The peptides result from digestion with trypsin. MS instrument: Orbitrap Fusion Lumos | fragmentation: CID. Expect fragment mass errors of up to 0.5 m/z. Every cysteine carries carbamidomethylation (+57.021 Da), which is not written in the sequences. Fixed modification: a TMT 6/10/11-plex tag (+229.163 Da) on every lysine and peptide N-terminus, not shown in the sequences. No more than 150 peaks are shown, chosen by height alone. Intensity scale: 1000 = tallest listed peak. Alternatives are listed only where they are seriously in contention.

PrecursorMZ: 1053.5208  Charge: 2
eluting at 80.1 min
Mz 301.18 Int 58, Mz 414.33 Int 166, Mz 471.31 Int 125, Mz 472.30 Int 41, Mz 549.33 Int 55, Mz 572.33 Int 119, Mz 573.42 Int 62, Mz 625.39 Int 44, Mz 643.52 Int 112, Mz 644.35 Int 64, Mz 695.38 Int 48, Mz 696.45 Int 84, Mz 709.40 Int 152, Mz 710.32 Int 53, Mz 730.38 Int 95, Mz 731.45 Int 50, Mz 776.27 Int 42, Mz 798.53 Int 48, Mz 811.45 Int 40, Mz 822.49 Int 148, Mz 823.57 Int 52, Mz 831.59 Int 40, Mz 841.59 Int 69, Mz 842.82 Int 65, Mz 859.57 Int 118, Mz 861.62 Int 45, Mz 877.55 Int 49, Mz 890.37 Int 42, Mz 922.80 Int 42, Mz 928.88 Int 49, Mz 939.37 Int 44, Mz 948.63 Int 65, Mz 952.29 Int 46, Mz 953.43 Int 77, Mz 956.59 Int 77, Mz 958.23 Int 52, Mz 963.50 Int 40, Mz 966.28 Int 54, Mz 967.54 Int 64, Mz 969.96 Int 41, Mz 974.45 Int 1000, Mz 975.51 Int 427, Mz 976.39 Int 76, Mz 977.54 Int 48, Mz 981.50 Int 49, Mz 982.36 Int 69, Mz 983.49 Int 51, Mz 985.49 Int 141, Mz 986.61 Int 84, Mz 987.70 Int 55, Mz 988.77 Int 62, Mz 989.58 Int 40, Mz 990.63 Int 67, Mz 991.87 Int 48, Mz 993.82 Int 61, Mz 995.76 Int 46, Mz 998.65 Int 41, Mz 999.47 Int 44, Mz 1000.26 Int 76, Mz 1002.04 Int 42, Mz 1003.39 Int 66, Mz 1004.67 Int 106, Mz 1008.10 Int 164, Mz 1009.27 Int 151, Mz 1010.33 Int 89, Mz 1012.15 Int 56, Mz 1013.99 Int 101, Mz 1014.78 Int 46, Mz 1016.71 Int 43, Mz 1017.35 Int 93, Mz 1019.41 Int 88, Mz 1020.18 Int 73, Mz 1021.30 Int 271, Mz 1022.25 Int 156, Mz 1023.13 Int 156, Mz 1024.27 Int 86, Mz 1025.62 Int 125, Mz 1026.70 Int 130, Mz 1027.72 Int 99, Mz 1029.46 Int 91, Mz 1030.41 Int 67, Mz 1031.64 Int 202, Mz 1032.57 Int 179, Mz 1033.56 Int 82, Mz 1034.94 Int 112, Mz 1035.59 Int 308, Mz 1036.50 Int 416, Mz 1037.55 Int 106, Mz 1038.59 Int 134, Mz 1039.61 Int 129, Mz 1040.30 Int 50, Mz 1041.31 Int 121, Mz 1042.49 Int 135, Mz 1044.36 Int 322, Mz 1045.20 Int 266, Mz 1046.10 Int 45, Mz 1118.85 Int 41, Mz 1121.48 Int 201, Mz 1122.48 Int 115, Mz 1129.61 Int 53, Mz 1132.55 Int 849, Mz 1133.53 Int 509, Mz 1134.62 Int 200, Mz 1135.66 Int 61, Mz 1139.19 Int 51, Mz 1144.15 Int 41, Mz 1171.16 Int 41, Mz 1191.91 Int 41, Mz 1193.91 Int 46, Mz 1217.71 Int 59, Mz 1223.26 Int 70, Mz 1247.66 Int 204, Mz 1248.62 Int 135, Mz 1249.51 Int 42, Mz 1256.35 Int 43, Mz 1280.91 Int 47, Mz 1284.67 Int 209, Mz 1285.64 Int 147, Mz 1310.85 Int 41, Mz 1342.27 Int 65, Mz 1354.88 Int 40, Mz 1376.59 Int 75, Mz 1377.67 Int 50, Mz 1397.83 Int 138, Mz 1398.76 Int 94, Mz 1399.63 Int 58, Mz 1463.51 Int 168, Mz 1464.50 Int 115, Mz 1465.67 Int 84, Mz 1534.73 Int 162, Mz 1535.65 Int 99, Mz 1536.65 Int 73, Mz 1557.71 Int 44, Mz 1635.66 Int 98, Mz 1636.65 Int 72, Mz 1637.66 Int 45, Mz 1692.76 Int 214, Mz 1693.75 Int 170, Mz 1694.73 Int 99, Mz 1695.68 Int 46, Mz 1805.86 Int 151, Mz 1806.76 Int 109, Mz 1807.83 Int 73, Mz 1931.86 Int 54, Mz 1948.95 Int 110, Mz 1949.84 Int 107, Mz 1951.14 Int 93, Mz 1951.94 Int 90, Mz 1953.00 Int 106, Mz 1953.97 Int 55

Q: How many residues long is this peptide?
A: Its length is 17 residues.

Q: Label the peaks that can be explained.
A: y5 = 549.33, y6 +C = 709.40, y7 +I = 822.49, y8 +Y = 985.49, y9 +F = 1132.55, y10 +D = 1247.66, y11 +E = 1376.59, y13 +AS = 1534.73, y14 +T = 1635.66, y15 +G = 1692.76, y16 +L = 1805.86, b1 +A = 301.18, b2 +L = 414.33, b3 +G = 471.31, b4 +T = 572.33, b5 +A = 643.52, b6 +S = 730.38, b7 +E = 859.57, b8 +D = 974.45, b9 +F = 1121.48, b10 +Y = 1284.67, b11 +I = 1397.83, b12 +C = 1557.71, b16 = 1931.86, y8-H2O = 967.54, b5-H2O = 625.39, b7-H2O = 841.59, b8-H2O = 956.59, a7 = 831.59, precursor-H2O++ = 1044.36, b3 isotope = 472.30, y6 isotope = 710.32, b6 isotope = 731.45, y7 isotope = 823.57, b8 isotope = 975.51, y8 isotope = 986.61, b9 isotope = 1122.48, y9 isotope = 1133.53, y10 isotope = 1248.62, b10 isotope = 1285.64, y11 isotope = 1377.67, b11 isotope = 1398.76, y13 isotope = 1535.65, y14 isotope = 1636.65, y15 isotope = 1693.75, y16 isotope = 1806.76

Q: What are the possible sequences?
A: ALGTASEDFYICSLSSR, probability 0.99

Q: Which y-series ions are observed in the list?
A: y5, y6, y7, y8, y9, y10, y11, y13, y14, y15 and y16.